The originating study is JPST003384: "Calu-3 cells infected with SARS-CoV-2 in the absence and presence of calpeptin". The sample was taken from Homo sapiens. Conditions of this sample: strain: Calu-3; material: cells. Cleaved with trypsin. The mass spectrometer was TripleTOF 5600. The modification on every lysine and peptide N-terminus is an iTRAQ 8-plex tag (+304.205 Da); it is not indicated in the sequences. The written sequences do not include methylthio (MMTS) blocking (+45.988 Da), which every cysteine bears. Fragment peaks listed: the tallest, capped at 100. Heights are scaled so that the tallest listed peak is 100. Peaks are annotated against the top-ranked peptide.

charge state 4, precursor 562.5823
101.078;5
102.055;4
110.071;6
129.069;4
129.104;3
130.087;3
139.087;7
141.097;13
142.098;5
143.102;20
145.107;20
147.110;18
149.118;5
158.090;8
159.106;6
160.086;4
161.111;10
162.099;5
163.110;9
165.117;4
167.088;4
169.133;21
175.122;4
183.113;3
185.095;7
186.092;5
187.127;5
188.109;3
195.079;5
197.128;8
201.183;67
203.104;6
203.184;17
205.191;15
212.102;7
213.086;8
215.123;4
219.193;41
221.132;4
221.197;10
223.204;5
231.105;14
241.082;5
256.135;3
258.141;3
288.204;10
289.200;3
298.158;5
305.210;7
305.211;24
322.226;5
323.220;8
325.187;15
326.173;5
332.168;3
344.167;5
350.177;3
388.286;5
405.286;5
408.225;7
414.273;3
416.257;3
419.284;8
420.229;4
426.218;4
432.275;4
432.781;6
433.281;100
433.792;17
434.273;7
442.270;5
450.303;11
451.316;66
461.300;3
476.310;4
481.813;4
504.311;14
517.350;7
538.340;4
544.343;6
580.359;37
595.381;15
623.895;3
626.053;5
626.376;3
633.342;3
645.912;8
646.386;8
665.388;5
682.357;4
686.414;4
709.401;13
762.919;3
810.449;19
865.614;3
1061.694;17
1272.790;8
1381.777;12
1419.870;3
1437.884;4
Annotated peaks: 451.316: y1, 580.359: y2, 709.401: y3, 810.449: y4, 433.281: b2++, 481.813: b3++, 1061.694: b4, 595.381: b5++, 645.912: b6++, 1437.884: b7, 1272.790: b6-H2O, 1419.870: b7-H2O, 325.187: int(PVQ), 102.055: imm. E, 305.211: cleaved tag
Possible sequences: {"QKPVQTFTEEK": 0.99}
Modified residues: only the fixed ones; Elemental formula: C80[13C]21H167N24[15N]3O29; Calculated mass: 2246.3039 Da; Error: -1.7 ppm; Matched intensity: 34%